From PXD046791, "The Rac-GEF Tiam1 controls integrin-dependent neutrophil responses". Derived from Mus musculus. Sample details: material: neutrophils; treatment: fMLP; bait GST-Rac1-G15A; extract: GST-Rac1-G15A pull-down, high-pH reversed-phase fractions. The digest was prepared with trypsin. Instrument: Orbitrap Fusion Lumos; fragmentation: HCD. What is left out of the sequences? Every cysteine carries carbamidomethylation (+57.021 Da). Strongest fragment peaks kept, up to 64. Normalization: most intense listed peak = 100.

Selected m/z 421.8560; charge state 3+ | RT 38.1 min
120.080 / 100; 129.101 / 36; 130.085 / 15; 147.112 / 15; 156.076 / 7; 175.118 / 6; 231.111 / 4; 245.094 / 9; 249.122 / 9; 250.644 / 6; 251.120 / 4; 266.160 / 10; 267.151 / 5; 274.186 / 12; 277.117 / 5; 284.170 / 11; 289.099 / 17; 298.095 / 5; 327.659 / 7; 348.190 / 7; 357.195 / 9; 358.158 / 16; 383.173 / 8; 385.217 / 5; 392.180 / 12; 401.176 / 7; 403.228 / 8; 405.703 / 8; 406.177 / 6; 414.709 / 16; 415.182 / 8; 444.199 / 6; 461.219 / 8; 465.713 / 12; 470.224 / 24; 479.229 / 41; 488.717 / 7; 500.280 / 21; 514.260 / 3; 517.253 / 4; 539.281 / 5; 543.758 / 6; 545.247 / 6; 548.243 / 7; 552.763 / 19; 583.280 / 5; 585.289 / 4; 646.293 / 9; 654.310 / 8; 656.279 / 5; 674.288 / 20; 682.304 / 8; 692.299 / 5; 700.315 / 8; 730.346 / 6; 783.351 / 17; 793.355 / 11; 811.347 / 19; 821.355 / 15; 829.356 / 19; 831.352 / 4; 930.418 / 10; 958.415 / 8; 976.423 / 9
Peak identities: 147.112 y1; 284.170 y2; 444.199 y3; 357.195 y5^2; 414.709 y6^2; 479.229 y7^2; 552.763 y8^2; 129.101 y1-H2O; 130.085 y1-NH3; 266.160 y2-H2O; 405.703 y6-H2O^2; 470.224 y7-H2O^2; 543.758 y8-H2O^2; 289.099 b2-H2O; 385.217 internal DRL; 401.176 internal EDR; 514.260 internal EDRL; 545.247 internal DRLC; 548.243 internal FEDR; 120.080 imm. F
Leading candidate: [+27.9949]-MFEDRLCHK (90%)
PTMs: formylation on the N-terminus; Monoisotopic mass: 1262.5536 Da; Intensity explained: 48%; Protein's organism: Schistosoma japonicum; Order not fixed by the main ion series: R5-L6